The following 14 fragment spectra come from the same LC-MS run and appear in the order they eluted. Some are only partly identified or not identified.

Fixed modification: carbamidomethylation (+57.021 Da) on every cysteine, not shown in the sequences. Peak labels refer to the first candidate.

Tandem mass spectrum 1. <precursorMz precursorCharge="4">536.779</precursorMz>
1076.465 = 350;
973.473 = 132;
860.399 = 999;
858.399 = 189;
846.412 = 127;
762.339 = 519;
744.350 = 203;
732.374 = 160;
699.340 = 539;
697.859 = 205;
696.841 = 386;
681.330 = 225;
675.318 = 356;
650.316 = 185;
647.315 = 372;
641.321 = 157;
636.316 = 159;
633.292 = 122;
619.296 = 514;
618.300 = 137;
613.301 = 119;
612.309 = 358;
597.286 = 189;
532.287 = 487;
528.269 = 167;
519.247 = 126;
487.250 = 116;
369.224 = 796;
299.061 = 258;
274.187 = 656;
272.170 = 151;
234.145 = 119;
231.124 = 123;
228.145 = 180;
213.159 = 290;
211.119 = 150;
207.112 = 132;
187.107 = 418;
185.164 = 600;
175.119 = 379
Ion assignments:
- y2, 274.19
- y5, 619.30
- y1, 175.12
- b13-H2O^2, 697.86
- y6, 732.37
- b12-H2O^2, 641.32
- b6-NH3, 633.29
Top hit: LQHEAAVQHPTSIIGCQVR 0.90
Mods: only the fixed ones
Likely co-fragmented peptide: ARPATDSFDDYPPR (3+, m/z 536.58): b2 228.15, y2 272.17, y3 369.22, y4 532.29, b6 612.31, y5 647.32, b7 699.34, y6 762.34, b8 846.41, b10 1076.47

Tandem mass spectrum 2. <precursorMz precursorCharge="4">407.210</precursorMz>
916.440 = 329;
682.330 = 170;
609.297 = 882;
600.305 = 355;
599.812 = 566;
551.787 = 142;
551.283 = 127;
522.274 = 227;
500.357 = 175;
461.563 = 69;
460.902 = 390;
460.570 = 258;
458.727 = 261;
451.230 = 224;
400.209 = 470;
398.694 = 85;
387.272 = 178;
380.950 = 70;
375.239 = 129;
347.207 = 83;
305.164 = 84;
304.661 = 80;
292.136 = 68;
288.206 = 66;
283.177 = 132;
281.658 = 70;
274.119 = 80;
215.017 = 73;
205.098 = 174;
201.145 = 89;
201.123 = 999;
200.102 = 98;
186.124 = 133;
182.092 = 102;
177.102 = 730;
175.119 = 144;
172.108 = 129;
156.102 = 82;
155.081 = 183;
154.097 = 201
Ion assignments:
- a2, 201.12
- y10^2, 599.81
- y10^3, 400.21
- y7, 916.44
- y7^2, 458.73
- y5, 682.33
- y1, 175.12
- y9^2 M+1, 551.79
- int. PGK, 283.18
- y3, 375.24
- y9^2, 551.28
- y2, 288.21
Top hit: DIQAPGKPHCFSLR 0.99
Mods: only the fixed ones
From protein: Elongator complex protein 1 (Elp1, G3H9F5)

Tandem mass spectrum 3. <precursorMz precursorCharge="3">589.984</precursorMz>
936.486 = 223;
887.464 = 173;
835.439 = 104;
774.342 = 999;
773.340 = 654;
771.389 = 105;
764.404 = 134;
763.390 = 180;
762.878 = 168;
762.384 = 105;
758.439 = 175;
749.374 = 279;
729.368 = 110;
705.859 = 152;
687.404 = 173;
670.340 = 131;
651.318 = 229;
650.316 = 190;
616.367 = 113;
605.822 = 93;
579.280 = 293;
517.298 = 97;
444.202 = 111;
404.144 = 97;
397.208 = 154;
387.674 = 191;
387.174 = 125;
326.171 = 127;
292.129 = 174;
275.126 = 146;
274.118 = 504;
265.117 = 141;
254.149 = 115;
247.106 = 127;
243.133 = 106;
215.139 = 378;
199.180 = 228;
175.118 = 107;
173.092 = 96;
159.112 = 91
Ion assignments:
- a2, 199.18
- y13-NH3^2, 762.88
- y3, 444.20
- y6, 729.37
- y13-H2O^2, 762.38
- y13^2, 771.39
Top hit: ILQINKDDVTALHCK 0.60; else something else 0.40

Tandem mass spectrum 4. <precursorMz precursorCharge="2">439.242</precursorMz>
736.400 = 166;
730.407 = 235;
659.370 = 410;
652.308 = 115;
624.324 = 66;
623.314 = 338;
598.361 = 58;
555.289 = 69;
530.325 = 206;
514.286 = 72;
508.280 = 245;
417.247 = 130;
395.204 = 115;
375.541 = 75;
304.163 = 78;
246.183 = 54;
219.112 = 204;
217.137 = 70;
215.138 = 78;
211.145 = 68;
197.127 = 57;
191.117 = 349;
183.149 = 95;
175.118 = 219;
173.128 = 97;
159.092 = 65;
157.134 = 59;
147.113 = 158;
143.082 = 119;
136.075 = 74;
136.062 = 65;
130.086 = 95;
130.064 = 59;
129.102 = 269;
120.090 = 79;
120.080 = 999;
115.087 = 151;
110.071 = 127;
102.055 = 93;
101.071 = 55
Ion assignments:
- imm F, 120.08
- y5, 659.37
- a2, 191.12
- y6, 730.41
- y1, 175.12
- y4, 530.33
- b2, 219.11
- y3, 417.25
- imm E, 102.06
- y2, 304.16
Top hit: FAEIIER 0.99
Mods: none

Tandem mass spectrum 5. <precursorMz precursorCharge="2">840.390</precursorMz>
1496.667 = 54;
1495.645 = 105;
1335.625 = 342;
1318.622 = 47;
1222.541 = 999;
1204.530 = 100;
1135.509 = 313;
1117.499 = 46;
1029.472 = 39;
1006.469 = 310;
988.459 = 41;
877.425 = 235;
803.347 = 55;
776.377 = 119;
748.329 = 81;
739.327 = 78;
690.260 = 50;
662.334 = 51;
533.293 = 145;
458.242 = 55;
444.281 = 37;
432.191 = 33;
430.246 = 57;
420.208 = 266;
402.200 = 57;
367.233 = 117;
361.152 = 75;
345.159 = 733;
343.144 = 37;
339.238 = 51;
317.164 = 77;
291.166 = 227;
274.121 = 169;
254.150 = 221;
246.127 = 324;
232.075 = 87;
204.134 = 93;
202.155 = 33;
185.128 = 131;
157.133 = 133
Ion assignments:
- y11, 1222.54
- b3, 345.16
- y12, 1335.63
- int. CL-CO, 246.13
- y10, 1135.51
- y9, 1006.47
- y4, 420.21
- y8, 877.43
- y3, 291.17
- int. CL, 274.12
- y5, 533.29
- a2, 157.13
- b2, 185.13
- y7, 776.38
- y13, 1495.65
- y11-H2O, 1204.53
- y2, 204.13
- int. AC, 232.08
- y13^2, 748.33
- y13-H2O^2, 739.33
- a3, 317.16
- int. CLS, 361.15
- a4, 430.25
- y4-H2O, 402.20
- b4, 458.24
- y6, 662.33
- y10-H2O, 1117.50
- y9-H2O, 988.46
- int. CLS-H2O, 343.14
- int. ACLS, 432.19
Top hit: LACLSEETNEIESGK 0.99
Mods: only the fixed ones

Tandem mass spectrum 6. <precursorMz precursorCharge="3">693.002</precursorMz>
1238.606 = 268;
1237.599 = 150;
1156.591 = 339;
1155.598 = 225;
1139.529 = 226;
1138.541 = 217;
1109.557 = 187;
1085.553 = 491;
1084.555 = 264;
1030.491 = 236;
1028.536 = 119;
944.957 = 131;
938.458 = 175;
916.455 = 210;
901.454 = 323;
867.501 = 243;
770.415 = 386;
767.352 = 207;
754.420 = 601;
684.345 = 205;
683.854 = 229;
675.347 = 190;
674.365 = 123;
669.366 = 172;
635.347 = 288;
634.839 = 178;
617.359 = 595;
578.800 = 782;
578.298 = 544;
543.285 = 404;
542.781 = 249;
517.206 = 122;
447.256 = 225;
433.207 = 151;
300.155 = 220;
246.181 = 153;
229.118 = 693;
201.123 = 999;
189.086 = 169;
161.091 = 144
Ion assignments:
- y2-NH3, 201.12
- y7, 770.42
- y8, 901.45
- y9, 1030.49
- b8, 916.46
- y6, 669.37
- b2, 189.09
- a2, 161.09
- y16^2, 944.96
Top hit: TSLDKIEEMEMTNSHLAK 0.90
Mods: none
Likely co-fragmented peptide: DLAGCIHGLSNVK (2+, m/z 692.35): b2 229.12, y2 246.18, b3 300.16, y4 447.26, b5 517.21, y6 617.36, y7 754.42, b7 767.35, y8 867.50, y10 1084.56, b12 1237.60

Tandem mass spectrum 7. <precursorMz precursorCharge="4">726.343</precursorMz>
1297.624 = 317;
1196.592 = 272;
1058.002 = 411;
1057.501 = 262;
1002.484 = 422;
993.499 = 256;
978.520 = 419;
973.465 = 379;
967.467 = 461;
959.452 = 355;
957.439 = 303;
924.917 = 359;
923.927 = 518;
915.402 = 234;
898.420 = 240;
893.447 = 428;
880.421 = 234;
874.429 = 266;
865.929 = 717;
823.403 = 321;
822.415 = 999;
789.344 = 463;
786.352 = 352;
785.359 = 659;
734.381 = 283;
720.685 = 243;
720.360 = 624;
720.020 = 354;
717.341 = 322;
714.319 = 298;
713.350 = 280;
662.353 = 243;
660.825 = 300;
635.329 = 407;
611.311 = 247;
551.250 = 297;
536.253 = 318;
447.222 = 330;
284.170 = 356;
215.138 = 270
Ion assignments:
- y15^2, 923.93
- b7, 789.34
- y18^2 M+1, 1058.00
- y5, 635.33
- y16^2, 973.47
- y2, 284.17
- y4, 536.25
- y11, 1297.62
- b9, 957.44
- y6, 734.38
- y12^2, 713.35
- y10, 1196.59
- y18^2, 1057.50
- y8-NH3, 993.50
- b6-H2O, 611.31
- y15-NH3^2, 915.40
Top hit: QGQTITCPAVCNFQTGEYIVVHDHK 0.90
Mods: only the fixed ones
From protein: Nucleolar protein 11 isoform X5 (Nol11, A0A9J7GB79)

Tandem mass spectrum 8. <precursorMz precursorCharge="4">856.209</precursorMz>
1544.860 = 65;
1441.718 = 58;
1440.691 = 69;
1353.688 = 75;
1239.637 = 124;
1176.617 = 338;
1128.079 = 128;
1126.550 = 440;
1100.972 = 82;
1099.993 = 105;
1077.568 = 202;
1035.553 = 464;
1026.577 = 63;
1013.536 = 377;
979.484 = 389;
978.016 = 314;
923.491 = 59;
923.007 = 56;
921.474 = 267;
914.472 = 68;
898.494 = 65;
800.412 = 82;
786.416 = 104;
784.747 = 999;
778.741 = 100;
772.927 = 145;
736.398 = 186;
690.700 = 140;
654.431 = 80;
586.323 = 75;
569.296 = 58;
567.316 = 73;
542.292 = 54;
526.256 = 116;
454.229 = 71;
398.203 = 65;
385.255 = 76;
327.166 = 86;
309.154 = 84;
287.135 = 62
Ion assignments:
- y21^2, 1035.55
- y20-H2O^2, 978.02
- y16^2, 772.93
- y21^3, 690.70
- b12, 1239.64
- b8, 786.42
- int. PEVQL, 567.32
- int. PEVQ, 454.23
- y16, 1544.86
- b3, 287.14
- b6, 542.29
Top hit: TGQVGVMLPEVQLPEGELPAQAAAGADLKGHLPK 0.60; else something else 0.40

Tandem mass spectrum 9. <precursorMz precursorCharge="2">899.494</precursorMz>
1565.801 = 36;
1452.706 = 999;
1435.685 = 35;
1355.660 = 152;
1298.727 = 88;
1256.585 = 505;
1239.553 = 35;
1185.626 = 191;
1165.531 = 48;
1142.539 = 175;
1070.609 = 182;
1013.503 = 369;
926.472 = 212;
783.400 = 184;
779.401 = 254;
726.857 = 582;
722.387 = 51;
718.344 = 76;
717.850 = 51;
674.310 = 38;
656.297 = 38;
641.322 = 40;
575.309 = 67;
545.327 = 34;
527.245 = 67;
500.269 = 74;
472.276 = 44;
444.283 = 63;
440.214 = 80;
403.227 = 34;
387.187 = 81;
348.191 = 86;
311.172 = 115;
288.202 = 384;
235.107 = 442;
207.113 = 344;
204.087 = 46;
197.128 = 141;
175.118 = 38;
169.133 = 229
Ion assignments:
- y11, 1185.63
- y10, 1070.61
- y12, 1298.73
- b4, 387.19
- b5, 500.27
- y4, 444.28
- a5, 472.28
- y5, 545.33
Top hit: LASDLIDPVTLDTPLSK 0.90
Mods: none
Likely co-fragmented peptide: AYLPVNESFGFTADLR (2+, m/z 900.45): y1 175.12, b2 235.11, y2 288.20, b3 348.19, y3 403.23, y5 575.31, y7 779.40, y8 926.47, y9 1013.50, y10 1142.54, y11 1256.59, y12 1355.66, y13 1452.71, y14 1565.80

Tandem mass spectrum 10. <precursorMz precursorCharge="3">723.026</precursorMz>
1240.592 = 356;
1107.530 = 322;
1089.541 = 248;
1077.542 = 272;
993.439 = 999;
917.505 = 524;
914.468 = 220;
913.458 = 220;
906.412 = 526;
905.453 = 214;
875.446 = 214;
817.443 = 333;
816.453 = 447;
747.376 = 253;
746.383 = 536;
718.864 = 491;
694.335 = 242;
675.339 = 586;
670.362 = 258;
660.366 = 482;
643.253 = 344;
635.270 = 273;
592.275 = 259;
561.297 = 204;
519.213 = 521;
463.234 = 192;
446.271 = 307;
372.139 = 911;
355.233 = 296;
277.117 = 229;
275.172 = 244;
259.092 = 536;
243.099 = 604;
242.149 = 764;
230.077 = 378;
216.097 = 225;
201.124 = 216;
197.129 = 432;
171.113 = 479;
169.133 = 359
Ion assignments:
- y9, 993.44
- b3, 242.15
- y6, 675.34
- y7, 746.38
- y8, 906.41
- b2, 171.11
- y4, 446.27
- b4, 355.23
- b9, 914.47
- y5, 561.30
Top hit: GLAILSETEFLSCANDASIR 0.99
Mods: only the fixed ones
From protein: Phospholipase A-2-activating protein (Plaa, G3HH63)

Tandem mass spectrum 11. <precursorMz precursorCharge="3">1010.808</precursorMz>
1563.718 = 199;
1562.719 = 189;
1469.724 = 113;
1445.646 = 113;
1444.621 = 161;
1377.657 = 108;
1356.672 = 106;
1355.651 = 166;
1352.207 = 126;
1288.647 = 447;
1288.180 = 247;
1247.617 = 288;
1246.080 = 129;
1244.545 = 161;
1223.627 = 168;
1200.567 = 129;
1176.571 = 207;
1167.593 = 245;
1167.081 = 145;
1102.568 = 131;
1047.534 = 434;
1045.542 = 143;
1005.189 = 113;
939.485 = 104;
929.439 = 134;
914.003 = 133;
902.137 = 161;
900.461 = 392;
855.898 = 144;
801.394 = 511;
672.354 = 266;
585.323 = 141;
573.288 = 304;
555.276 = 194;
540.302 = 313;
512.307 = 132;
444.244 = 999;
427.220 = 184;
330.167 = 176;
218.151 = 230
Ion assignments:
- y4, 444.24
- y7, 801.39
- y9, 1047.53
- y8, 900.46
- b5, 540.30
- y5, 573.29
- y11, 1247.62
- y6, 672.35
- y2, 218.15
- y10, 1176.57
- y14 M+1, 1563.72
- y5-H2O, 555.28
- y14, 1562.72
- b4, 427.22
- b3, 330.17
- b14, 1355.65
- a5, 512.31
- y24^2, 1246.08
Top hit: SLEPLPSSGPDFGALGEEAEFVEVEPEAK 0.90
Mods: none

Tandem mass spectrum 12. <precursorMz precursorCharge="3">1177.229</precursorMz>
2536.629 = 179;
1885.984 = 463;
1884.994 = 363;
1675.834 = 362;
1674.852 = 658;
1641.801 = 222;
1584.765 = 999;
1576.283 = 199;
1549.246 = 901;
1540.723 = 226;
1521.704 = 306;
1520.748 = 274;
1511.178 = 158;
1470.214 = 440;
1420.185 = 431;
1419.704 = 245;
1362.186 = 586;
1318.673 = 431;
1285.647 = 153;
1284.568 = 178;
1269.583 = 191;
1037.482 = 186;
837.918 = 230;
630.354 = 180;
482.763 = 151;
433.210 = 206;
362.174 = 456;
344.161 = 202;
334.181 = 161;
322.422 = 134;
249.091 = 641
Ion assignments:
- y29^2, 1584.77
- y28^2, 1549.25
- y14, 1674.85
- b2, 249.09
- y24^2, 1362.19
- y16 M+1, 1885.98
- b3, 362.17
- y26^2, 1470.21
- y23^2, 1318.67
- y16, 1884.99
- y27^2, 1520.75
- y25^2, 1419.70
- y14^2, 837.92
- y28-NH3^2, 1540.72
- b4, 433.21
- b3-H2O, 344.16
- y29-NH3^2, 1576.28
- y5, 630.35
- a3, 334.18
Top hit: M(ox)TIAGTTDSPTDITSHPIPSEEDINFILNEVR 0.90
Mods: oxidation on M1
From protein: Glycerol-3-phosphate dehydrogenase (Gpd2, G3HT22)

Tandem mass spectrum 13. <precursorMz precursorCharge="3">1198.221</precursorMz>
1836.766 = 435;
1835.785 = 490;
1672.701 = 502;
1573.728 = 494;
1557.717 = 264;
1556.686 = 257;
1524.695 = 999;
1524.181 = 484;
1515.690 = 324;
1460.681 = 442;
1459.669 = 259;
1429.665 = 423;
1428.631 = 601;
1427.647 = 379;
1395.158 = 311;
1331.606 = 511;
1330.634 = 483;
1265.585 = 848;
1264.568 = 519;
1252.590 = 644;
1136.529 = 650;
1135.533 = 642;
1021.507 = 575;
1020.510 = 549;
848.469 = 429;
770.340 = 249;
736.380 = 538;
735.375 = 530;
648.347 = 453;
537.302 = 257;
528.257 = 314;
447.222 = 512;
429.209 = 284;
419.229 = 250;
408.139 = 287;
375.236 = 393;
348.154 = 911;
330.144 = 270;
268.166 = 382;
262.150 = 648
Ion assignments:
- y26^2 M+1, 1524.70
- b3, 348.15
- y21^2, 1252.59
- y19-H2O^2, 1135.53
- b4, 447.22
- y27^2, 1573.73
- y26^2, 1524.18
- y23^2, 1330.63
- y26-NH3^2, 1515.69
- y24^2, 1395.16
- b4-H2O, 429.21
- b3-H2O, 330.14
- y25^2, 1459.67
- y4, 537.30
- a4, 419.23
Top hit: EAFVVEEEGVSETMTEEQSHSFLAEFINYIK 0.90
Mods: none
Likely co-fragmented peptide: EMPAVLVFKDDTYFVYDEYEDGDLSSWISR (3+, m/z 1197.22): y2 262.15, y3 375.24, y5 648.35, y6 735.38, y9 1020.51, y12 1427.65, y13 1556.69

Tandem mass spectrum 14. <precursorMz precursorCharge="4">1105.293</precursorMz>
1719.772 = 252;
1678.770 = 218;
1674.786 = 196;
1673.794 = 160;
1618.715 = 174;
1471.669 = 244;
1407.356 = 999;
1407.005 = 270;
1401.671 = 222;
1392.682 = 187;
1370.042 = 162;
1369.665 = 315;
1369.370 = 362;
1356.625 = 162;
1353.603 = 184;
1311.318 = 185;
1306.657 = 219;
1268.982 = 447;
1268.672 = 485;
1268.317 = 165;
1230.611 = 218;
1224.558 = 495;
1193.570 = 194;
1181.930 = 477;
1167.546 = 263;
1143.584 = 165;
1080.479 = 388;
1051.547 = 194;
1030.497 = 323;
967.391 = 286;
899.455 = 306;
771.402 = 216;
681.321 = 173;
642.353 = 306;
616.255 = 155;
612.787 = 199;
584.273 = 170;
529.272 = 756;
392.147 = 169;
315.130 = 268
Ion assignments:
- y4, 529.27
- y8, 1030.50
- y7, 899.46
- y5, 642.35
- b3, 315.13
- y10, 1306.66
- y31^3, 1230.61
- y6, 771.40
- y13 M+1, 1674.79
- b26-H2O^2, 1392.68
- y33^3, 1311.32
- int. FED, 392.15
- y32^3, 1268.32
- y9, 1143.58
- y13, 1673.79
- b6, 616.26
Top hit: AQDTAELFFEDVRLPASALLGEENKGFYYLMQELPQER 0.90
Mods: none

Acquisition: The analysed material came from Cricetulus griseus. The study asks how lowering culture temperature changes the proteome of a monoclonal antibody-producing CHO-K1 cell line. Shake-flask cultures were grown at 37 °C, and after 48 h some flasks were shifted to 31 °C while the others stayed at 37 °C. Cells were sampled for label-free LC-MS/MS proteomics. Enzyme: trypsin. Instrument: Orbitrap Eclipse; fragmentation: HCD.